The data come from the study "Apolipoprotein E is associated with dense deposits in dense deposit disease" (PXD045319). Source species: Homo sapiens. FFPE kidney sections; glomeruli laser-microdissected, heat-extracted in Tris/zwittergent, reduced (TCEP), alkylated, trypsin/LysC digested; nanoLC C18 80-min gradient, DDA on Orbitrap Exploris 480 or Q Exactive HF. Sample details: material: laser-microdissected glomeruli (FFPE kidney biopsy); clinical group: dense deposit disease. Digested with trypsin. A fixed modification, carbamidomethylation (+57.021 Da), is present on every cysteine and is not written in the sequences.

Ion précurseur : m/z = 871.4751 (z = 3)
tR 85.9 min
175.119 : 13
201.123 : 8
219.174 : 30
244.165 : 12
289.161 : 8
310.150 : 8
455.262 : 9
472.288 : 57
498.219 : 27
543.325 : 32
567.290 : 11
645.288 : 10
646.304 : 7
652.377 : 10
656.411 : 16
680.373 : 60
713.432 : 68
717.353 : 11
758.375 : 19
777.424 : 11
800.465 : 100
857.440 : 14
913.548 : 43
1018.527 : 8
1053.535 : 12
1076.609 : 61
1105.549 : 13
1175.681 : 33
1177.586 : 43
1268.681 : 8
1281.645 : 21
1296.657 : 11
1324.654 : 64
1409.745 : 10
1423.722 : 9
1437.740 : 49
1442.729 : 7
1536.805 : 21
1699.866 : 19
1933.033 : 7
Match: TAHISGLPPSTDFIVYLSGLAPSIR (0.99)
PTMs: none
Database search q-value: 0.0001
Observed mass: 2611.403 Da
Order not fixed by the main ion series: T1-H3, I4-G6, P9-D12, P22-I24
Labelled peaks: 800.465 (y8), 713.432 (y7), 1324.654 (b13), 1076.609 (y10), 680.373 (b7), 472.288 (y4), 1437.740 (b14), 1177.586 (b12), 913.548 (y9), 1175.681 (y11), 543.325 (y5), 498.219 (internal-PPSTD), 1536.805 (b15), 1699.866 (b16), 656.411 (y6), 175.119 (y1), 1296.657 (a13), 567.290 (b6), 777.424 (b8), 1409.745 (a14), 645.288 (internal-PPSTDF), 652.377 (a7), 455.262 (y4-NH3), 201.123 (internal-IS), 310.150 (b3), 1933.033 (y18)